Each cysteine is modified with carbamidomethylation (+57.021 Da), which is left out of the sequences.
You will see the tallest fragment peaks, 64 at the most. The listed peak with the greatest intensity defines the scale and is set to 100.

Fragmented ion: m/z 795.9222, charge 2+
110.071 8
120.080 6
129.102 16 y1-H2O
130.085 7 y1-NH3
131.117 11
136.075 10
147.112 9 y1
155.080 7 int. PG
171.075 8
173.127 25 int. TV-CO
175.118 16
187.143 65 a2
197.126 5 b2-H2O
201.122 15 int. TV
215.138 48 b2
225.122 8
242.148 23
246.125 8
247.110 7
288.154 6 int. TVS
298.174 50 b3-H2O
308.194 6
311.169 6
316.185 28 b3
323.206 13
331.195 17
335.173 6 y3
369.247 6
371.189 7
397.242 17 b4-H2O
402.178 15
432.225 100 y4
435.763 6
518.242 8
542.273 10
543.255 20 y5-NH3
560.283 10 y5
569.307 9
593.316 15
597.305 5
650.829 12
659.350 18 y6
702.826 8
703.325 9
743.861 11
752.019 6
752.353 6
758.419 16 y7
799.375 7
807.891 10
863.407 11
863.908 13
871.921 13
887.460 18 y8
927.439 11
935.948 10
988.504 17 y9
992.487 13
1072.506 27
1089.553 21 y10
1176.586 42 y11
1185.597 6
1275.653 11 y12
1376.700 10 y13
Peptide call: TLTVSTTEVVQPGMK
Match probability: 99%
Mods: none | Calculated mass: 1589.8335 Da | Mass error: -2.3 ppm | Bond coverage: 12 of 14 | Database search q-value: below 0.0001 | Observed mass: 1589.830 Da | Residues the ladder does not order: T1-L2, G13-M14

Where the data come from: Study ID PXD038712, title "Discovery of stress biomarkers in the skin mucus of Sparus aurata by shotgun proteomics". The origin of the sample is Sparus aurata. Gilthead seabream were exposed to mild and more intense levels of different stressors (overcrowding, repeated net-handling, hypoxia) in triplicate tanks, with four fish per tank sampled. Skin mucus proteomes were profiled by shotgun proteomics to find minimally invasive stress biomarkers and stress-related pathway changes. Recorded for this sample: material: skin mucus; treatment: hypoxia. The proteins had been digested by trypsin. Instrument of acquisition: Q Exactive.